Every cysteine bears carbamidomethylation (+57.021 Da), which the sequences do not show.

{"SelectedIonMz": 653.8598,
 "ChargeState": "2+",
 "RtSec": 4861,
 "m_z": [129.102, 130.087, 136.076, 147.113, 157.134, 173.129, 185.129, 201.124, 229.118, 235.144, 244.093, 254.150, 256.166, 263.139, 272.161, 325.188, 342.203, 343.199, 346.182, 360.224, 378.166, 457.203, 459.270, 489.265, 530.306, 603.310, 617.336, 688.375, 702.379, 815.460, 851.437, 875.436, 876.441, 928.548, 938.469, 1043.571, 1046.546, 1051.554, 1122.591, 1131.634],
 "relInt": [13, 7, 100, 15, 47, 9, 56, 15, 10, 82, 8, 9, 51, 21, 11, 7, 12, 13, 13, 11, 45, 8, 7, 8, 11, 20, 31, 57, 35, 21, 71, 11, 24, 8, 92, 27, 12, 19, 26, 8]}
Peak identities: y4 (346.182); y5 (459.270); y6 (530.306); y7 (617.336); y8 (688.375); y9 (851.437); y10 (938.469); y11 (1051.554); y12 (1122.591); b2 (185.129); b3 (256.166); a2 (157.134); internal LS-CO (173.129); internal LS (201.124); internal ALS-H2O (254.150); internal ALS (272.161); internal ASAI (343.199); Y immonium (136.076)
Match: AIALSYASAIGGGR [99%]
Molecular formula: C57H95N17O18
Calculated monoisotopic mass: 1305.7041 Da
Precursor error: +0.7 ppm
Share of listed intensity explained: 61%
Bond coverage: 9 of 13
Protein: Ketol-acid reductoisomerase (NADP(+)) (ilvC, A0AAI8MPY0)
Taxon: Helicobacter cinaedi
Observed mass: 1305.705 Da
Order not fixed by the main ion series: A1-I2, G11-R14

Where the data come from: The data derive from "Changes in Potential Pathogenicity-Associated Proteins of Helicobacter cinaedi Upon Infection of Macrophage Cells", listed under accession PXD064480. The sample material stems from Helicobacter cinaedi CCUG 18818 = ATCC BAA-847. Recorded for this sample: strain: ATCC BAA-847. Protease for the digest: trypsin. The instrument in this experiment was Q Exactive HF.